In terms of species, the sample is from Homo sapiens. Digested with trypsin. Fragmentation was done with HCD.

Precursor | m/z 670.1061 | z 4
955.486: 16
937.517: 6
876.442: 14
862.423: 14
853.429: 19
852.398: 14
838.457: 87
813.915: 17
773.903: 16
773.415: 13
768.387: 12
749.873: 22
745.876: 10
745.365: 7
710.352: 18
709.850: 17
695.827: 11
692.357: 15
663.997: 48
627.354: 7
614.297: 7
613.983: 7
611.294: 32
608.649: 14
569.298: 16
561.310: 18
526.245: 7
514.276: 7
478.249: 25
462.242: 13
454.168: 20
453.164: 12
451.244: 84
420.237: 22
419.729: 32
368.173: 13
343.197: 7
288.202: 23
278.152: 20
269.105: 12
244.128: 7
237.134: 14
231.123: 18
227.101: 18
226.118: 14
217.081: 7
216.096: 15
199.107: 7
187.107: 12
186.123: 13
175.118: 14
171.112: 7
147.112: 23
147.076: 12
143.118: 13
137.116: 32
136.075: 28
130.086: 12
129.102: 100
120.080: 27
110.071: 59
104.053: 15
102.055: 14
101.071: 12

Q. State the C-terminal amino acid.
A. K, lysine.

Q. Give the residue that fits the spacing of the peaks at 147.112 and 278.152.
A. The gap amounts to 131.040; the matching residue is methionine (M) at residue mass 131.040.

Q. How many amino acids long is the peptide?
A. Length: 23 residues.

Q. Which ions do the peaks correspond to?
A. 147.112 y(1) +K, 278.152 y(2) +M, 514.276 y(4) +HV, 627.354 y(5) +L, 838.457 y(7) +PN, 419.729 y(7) 2+, 937.517 y(8) +V, 244.128 b(2) +KD, 343.197 b(3) +V, 611.294 b(5) +HM, 692.357 b(12) 2+, 749.873 b(13) 2+ +D, 813.915 b(14) 2+ +K, 613.983 b(16) 3+ +NV, 129.102 y(1)-H2O, 130.086 y(1)-NH3, 226.118 b(2)-H2O, 227.101 b(2)-NH3, 462.242 b(4)-H2O, 955.486 b(8)-H2O, 478.249 b(8)-H2O 2+, 862.423 b(15)-NH3 2+, 368.173 int(VHM), 526.245 int(PELAD), 561.310 int(PNLHV), 102.055 immonium E, 104.053 immonium M, 110.071 immonium H

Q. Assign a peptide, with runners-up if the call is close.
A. KDVHMPKHPELADKNVPNLHVMK
Chance of being right: 0.99
Also possible: n/a

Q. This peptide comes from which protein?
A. Putative ribosomal protein eS10-like (RPS10P5, Q9NQ39), residues 25 to 47 (not unique: other genes encoding it, 1).